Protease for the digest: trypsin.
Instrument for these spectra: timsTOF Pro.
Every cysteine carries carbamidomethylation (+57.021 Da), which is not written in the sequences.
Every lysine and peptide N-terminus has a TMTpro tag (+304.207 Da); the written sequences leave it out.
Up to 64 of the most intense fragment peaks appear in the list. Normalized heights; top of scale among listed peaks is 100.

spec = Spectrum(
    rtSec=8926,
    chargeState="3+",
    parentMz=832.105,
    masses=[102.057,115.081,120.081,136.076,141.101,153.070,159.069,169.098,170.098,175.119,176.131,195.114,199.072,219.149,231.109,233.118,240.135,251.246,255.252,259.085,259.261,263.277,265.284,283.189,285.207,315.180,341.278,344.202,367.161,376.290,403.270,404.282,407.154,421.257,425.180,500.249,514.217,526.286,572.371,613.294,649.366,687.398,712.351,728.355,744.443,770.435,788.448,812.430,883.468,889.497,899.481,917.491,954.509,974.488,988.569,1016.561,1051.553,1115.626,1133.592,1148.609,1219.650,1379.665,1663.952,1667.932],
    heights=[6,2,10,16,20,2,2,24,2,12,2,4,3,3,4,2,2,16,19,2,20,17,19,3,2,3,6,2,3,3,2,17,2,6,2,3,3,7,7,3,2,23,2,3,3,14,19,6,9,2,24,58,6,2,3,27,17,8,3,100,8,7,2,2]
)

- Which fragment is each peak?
  y1 175.119
y3 421.257
y5 649.366
y6 812.430
y7 883.468
y8 954.509
y9 1051.553
y9++ 526.286
y10 1148.609
y11 1219.650
y12 1379.665
b1 404.282
b3 572.371
b4 687.398
b5 788.448
b6 917.491
b7 1016.561
b8 1115.626
b5-H2O 770.435
b6-H2O 899.481
a1 376.290
a6 889.497
a7 988.569
int PA-CO 141.101
int PA 169.098
int PP 195.114
int PAA 240.135
int PPAAY 500.249
int PADTE 514.217
Imm-F 120.081
Imm-Y 136.076

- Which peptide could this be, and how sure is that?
  VPADTEVVCAPPAAYIDFVR, probability 99%

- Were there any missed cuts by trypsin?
  No missed sites.

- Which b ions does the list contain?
  b1, b3, b4, b5, b6, b7 and b8.

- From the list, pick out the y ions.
  y1, y3, y5, y6, y7, y8, y9, y10, y11 and y12.